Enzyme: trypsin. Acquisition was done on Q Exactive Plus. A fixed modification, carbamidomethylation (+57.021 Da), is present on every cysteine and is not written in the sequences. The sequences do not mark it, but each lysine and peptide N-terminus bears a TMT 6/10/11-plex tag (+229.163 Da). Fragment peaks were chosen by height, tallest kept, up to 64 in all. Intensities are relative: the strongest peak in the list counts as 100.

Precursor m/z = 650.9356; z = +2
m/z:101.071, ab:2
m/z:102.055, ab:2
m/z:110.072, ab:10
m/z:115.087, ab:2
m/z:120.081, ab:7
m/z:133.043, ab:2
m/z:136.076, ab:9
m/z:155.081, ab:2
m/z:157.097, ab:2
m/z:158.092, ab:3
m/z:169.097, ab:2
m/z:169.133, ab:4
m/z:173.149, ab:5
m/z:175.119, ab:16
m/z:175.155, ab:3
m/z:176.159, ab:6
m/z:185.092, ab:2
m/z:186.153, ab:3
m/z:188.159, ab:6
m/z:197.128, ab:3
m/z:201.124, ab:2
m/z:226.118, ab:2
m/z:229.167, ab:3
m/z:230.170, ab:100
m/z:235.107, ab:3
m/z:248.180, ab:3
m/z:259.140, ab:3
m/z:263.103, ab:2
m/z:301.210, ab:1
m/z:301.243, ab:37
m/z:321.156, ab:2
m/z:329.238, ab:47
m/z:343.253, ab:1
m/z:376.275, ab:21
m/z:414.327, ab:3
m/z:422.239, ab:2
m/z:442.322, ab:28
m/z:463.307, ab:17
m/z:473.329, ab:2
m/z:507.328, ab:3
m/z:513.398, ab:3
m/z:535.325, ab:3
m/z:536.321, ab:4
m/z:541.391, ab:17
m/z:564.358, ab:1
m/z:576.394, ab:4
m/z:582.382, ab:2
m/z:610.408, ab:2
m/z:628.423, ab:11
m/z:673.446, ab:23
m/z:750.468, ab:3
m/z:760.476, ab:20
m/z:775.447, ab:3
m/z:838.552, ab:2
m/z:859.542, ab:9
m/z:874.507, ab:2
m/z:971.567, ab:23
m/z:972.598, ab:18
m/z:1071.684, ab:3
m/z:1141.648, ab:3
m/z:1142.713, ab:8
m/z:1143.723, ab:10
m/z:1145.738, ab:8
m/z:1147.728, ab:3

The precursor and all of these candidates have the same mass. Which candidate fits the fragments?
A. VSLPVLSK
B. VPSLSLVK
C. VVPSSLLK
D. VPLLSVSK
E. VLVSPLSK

E fits best.

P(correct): 0.99
Peak labels:
| m/z | ion |
|---|---|
| 157.097 | internal-SP-CO |
| 185.092 | internal-SP |
| 201.124 | internal-LS |
| 230.170 | cleaved tag |
| 301.243 | a(1) |
| 329.238 | b(1) |
| 376.275 | y(1) |
| 414.327 | a(2) |
| 442.322 | b(2) |
| 463.307 | y(2) |
| 513.398 | a(3) |
| 541.391 | b(3) |
| 576.394 | y(3) |
| 610.408 | b(4)-H2O |
| 628.423 | b(4) |
| 673.446 | y(4) |
| 760.476 | y(5) |
| 838.552 | b(6) |
| 859.542 | y(6) |